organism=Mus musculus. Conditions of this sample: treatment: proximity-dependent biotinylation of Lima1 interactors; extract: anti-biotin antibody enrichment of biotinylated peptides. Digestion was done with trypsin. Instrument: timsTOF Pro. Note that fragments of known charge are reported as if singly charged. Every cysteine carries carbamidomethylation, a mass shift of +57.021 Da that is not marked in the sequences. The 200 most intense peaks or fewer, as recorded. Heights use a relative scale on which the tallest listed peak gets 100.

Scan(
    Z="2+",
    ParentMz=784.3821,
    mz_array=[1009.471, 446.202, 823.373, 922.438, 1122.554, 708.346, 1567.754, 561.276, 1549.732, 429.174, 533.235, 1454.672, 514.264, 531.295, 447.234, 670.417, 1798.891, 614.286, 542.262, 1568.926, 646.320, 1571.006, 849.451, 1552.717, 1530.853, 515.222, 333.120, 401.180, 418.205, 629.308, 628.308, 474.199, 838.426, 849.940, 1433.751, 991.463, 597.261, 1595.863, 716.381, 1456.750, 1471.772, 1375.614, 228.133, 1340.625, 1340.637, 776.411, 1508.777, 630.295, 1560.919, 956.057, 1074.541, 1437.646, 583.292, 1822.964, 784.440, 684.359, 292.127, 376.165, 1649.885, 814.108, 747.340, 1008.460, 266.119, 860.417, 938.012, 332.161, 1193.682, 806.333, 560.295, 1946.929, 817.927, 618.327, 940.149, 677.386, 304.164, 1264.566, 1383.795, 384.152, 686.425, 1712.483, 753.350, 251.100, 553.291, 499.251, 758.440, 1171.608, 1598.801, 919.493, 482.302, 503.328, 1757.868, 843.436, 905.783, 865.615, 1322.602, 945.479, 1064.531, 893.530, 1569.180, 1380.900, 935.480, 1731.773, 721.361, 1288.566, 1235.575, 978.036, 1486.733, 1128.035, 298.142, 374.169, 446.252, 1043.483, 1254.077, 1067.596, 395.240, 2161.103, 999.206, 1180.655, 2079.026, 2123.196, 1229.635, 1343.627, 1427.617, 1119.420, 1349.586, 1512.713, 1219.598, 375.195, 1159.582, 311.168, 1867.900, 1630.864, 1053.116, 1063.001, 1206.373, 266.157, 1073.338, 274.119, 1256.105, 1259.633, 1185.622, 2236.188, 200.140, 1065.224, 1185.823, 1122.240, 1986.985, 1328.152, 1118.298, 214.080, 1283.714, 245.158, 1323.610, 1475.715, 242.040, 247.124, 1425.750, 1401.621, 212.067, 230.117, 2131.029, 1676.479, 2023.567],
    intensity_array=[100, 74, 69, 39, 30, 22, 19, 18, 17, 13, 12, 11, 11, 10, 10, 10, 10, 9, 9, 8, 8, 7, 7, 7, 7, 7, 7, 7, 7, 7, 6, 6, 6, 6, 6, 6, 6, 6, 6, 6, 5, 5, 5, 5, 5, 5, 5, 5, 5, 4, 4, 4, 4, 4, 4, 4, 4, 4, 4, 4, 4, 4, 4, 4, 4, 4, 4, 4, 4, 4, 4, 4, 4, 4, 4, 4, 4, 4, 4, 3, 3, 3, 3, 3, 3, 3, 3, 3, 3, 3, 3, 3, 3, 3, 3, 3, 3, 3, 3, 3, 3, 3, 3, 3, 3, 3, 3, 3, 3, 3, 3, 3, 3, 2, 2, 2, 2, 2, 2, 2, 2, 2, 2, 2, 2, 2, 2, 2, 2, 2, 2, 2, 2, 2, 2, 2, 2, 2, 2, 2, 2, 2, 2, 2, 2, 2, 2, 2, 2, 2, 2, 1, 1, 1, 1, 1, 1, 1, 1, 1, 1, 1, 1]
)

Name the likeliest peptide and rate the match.
LNW[Dioxidation]LSVDFNNWK
Match confidence: fairly confident

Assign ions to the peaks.
a2 = 200.140 | b2 = 228.133 | internal-W[Dioxidation]L-CO = 304.164 | internal-W[Dioxidation]L = 332.161 | internal-NW[Dioxidation] = 333.120 | a3 = 418.205 | b3-NH3 = 429.174 | b3 = 446.202 | y3 = 447.234 | internal-NW[Dioxidation]LS = 533.235 | b4-NH3 = 542.262 | y4 = 561.276 | a5 = 618.327 | b5-H2O = 628.308 | b5 = 646.320 | y5 = 708.346 | y6 = 823.373 | b7 = 860.417 | y7 = 922.438 | y8-H2O = 991.463 | y8 = 1009.471 | y9 = 1122.554 | b10 = 1235.575 | y10-H2O = 1322.602 | y10-H2O M+1 = 1323.610 | y10 = 1340.625 | y11-NH3 = 1437.646 | y11 = 1454.672 | precursor = 1567.754

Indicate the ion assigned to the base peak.
For m/z 1009.471, the assignment is y8: the last 8 residues (SVDFNNWK), charge 1+.

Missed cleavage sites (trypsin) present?
No.